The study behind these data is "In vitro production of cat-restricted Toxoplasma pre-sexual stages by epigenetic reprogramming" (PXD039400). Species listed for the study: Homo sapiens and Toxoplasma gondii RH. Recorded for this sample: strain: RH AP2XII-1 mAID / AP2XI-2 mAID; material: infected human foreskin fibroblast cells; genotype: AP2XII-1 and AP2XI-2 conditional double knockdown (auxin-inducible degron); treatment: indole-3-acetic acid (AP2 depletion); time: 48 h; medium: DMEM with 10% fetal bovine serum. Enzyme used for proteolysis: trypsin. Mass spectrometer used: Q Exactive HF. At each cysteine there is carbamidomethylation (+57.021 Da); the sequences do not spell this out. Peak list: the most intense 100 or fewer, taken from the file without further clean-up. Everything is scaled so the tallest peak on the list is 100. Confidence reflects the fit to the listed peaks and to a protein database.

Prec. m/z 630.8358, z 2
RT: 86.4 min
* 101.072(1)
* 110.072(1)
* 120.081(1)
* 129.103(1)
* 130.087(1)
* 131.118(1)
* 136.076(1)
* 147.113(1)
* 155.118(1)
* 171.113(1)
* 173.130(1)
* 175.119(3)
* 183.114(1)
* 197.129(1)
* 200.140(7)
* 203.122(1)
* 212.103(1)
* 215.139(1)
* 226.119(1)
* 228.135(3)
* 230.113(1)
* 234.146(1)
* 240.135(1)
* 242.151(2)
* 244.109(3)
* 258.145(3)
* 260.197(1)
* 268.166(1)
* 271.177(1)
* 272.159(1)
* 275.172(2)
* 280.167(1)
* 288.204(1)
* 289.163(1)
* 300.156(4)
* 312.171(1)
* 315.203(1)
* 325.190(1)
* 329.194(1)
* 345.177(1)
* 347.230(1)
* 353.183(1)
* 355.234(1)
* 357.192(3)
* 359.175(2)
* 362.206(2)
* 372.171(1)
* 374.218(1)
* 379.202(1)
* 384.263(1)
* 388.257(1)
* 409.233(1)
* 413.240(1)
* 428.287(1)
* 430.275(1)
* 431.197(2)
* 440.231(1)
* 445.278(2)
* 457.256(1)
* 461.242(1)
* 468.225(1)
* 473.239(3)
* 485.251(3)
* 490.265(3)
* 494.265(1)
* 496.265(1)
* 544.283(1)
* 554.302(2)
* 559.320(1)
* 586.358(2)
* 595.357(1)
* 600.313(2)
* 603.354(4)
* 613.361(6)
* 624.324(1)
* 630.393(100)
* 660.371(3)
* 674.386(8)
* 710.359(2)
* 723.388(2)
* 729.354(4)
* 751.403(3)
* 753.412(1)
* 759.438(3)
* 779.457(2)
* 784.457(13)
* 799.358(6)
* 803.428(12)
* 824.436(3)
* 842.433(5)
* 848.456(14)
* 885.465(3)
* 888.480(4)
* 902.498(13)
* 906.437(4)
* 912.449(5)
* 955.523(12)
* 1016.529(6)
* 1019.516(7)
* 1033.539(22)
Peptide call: NIMVEALQQSK - near certain
Mods: none
Theoretical neutral mass: 1259.6544 Da
Mass error: +2.1 ppm
Bond coverage: 9 of 10
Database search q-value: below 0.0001
Marked peaks:
- 1033.539: y9+
- 902.498: y8+
- 803.428: y7+
- 674.386: y6+
- 200.140: a2+
- 603.354: y5+
- 300.156: VEA internal
- 473.239: y4-NH3+
- 228.135: b2+
- 885.465: y8-NH3+
- 490.265: y4+
- 359.175: b3+
- 362.206: y3+
- 431.197: MVEA internal
- 345.177: y3-NH3+
- 129.103: y1-H2O+
- 147.113: y1+
- 234.146: y2+
- 413.240: VEAL internal
- 440.231: b4-H2O+
- 101.072: Q immonium
- 130.087: y1-NH3+